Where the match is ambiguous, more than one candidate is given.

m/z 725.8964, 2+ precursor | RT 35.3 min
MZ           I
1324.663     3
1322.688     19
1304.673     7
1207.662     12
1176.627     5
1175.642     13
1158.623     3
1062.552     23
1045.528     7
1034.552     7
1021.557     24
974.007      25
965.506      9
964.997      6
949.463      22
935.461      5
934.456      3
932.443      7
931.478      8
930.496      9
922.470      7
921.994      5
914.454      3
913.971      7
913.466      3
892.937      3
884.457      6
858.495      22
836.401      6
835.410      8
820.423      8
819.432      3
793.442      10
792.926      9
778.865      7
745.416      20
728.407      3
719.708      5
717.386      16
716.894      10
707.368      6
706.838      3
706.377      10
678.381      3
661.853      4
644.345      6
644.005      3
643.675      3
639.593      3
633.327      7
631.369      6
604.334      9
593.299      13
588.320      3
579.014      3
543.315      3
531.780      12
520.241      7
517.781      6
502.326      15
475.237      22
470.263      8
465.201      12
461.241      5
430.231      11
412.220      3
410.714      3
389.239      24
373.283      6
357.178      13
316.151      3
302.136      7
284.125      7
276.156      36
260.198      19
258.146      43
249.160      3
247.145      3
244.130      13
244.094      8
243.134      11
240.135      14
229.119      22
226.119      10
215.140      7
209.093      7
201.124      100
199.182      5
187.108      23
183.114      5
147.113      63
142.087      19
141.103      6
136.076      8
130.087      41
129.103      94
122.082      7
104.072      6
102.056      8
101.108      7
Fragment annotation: y1 +K (147.11) | y2 +E (276.16) | y3 +L (389.24) | y4 +L (502.33) | y5 +E (631.37) | y6 +N (745.42) | y7 +I (858.50) | y8 +Y (1021.56) | y9 +K(cm) (1207.66) | y9++ (604.33) | y10 +D (1322.69) | y10++ (661.85) | b2 +KD (244.13) | b3 +K(cm) (430.23) | b4 +Y (593.30) | b5 +I (706.38) | b6 +N (820.42) | b6++ (410.71) | b7 +E (949.46) | b7++ (475.24) | b8 +L (1062.55) | b8++ (531.78) | b9 +L (1175.64) | b9++ (588.32) | b10 +E (1304.67) | y1-H2O (129.10) | y1-NH3 (130.09) | y2-H2O (258.15) | b2-H2O (226.12) | b3-H2O (412.22) | b7-NH3 (932.44) | b8-NH3 (1045.53) | a1 (101.11) | a5 (678.38) | a8 (1034.55) | precursor-H2O++ (716.89) | precursor-NH3++ (717.39) | int(EL-CO) (215.14) | int(EL) (243.13) | int(NE) (244.09) | int(DK(cm)) (302.14) | int(INE) (357.18) | int(DK(cm)Y) (465.20) | int(INEL) (470.26) | int(YINE) (520.24) | imm E (102.06) | imm Y (136.08)
Proposed peptide: KDK(cm)YINELLEK
How sure: 0.75

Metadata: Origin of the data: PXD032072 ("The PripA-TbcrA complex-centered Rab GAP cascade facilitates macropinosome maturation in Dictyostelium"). The origin of the sample is Dictyostelium discoideum. The study identifies the PripA-TbcrA complex acting as a Rab GAP cascade during macropinosome maturation in Dictyostelium. Proteins bound to PripA-GFP were pulled down with anti-GFP beads, separated by SDS-PAGE, and each lane was cut into three slices for LC-MS/MS. Anti-GFP immunoprecipitation from cell lysates, SDS-PAGE, lane cut into three slices, in-gel trypsin digestion; Easy-nLC1000 C18 120 min gradient, Q Exactive top-15 DDA HCD. For digestion, trypsin was used. Measured on Q Exactive (HCD).